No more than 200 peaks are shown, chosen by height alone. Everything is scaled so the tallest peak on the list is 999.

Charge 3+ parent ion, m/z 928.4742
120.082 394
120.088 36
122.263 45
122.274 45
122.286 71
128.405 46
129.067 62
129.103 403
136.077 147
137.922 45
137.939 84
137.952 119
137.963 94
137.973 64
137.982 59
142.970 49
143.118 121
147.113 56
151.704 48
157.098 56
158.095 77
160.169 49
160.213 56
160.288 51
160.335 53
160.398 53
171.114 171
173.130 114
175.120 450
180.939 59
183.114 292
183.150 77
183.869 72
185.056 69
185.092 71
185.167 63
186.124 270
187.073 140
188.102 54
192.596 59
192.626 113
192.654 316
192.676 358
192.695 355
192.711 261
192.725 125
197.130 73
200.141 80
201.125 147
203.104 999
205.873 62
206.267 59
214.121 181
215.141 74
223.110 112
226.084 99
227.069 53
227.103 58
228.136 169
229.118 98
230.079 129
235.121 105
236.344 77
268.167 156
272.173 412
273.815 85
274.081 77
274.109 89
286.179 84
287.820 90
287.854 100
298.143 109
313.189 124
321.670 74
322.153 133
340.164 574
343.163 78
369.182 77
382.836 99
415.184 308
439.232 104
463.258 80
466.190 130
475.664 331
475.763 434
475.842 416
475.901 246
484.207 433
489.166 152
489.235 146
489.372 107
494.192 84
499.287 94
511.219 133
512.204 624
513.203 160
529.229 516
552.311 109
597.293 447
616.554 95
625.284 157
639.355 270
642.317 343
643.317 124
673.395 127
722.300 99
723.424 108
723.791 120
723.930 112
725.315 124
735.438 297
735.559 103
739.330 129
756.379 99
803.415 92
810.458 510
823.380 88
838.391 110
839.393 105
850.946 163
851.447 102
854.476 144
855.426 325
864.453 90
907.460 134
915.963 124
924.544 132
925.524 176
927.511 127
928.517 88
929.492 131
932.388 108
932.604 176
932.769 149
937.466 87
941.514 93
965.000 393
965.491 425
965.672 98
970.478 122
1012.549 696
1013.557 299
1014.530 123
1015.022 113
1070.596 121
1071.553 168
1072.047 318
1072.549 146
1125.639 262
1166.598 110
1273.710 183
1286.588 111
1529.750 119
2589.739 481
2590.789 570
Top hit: LGEDNINVVEGNEQFISASKSIVHPS (almost certain)
Modified residues: none
Calculated mass: 2782.3774 Da
Cleavages seen: 16 of 25
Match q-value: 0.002
Observed mass: 2782.401 Da
Specificity: one end was not made by the enzyme
Stretches of unproven order: L1-G2, E3-D4, V9-E10, G11-F15, S19-K20, P25-S26
Fragment matches: y(2) at 203.104 | y(10) at 1012.549 | b(5)-NH3 at 512.204 | y(3) at 340.164 | b(5) at 529.229 | immonium F at 120.082 | y(18)^2+ at 965.000 | b(6) at 642.317 | b(8) at 855.426 | y(20)^2+ 13C at 1072.047 | b(4) at 415.184 | y(10) 13C at 1013.557 | y(6) at 639.355 | y(11) at 1125.639 | y(9) at 925.524 | b(2) at 171.114 | y(20)^2+ at 1071.553 | y(16)^2+ at 850.946 | b(5)-NH3 13C at 513.203 | b(6)-NH3 at 625.284 | y(20)^2+ 13C2 at 1072.549 | y(8) at 854.476 | y(3)-H2O at 322.153 | b(5)-H2O at 511.219 | b(7)-NH3 at 739.330 | b(6) 13C at 643.317 | int NVV at 313.189 | y(19)^2+ at 1014.530 | a(2) at 143.118 | b(8)-NH3 at 838.391 | y(5) at 552.311 | b(8)-NH3 13C at 839.393 | y(4) at 439.232 | y(16)^2+ 13C at 851.447 | b(9)-NH3 at 937.466 | y(9)^2+ at 463.258 | int DNI at 343.163 | y(2)-H2O at 185.092

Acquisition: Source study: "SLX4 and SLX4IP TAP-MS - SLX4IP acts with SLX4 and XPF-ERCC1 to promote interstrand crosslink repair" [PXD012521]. The biological source of the sample is Homo sapiens. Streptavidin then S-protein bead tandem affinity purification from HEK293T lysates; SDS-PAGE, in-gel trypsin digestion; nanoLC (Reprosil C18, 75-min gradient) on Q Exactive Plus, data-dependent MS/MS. The peptides come from proteins digested with trypsin. Acquired with HCD fragmentation.